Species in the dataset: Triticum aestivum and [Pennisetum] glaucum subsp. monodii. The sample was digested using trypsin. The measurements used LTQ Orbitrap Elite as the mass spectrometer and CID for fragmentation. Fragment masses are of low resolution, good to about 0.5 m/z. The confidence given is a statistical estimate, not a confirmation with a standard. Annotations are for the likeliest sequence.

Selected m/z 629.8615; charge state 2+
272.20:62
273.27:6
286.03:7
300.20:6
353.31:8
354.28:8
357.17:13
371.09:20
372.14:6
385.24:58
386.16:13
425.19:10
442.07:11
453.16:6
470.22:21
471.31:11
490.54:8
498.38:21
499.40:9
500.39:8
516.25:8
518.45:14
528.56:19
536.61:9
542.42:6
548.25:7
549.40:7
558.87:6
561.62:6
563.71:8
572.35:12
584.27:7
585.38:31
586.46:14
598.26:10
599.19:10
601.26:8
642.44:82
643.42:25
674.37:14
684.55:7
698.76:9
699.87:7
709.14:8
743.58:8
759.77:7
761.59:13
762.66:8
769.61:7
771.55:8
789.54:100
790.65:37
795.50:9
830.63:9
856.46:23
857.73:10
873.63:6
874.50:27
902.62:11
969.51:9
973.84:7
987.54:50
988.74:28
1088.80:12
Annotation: y2 = 272.20, y3 = 385.24, y4 = 498.38, y5 = 585.38, y6 = 642.44, y7 = 789.54, y8 = 902.62, b3 = 286.03, b4 = 357.17, b5 = 470.22, b7 = 674.37, b9 = 874.50, b10 = 987.54, y7-18 = 771.55, b9-18 = 856.46, b10-18 = 969.51, y3 13C = 386.16, y4 13C = 499.40, y5 13C = 586.46, y6 13C = 643.42, y7 13C = 790.65
Rank 1: AVDALFGSLLPR [very high, 99%]
Modified residues: none
Calculated mass: 1257.7081 Da
Explained intensity: 61%
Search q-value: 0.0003
Observed mass: 1257.708 Da
Residues the ladder does not order: A1-D3, P11-R12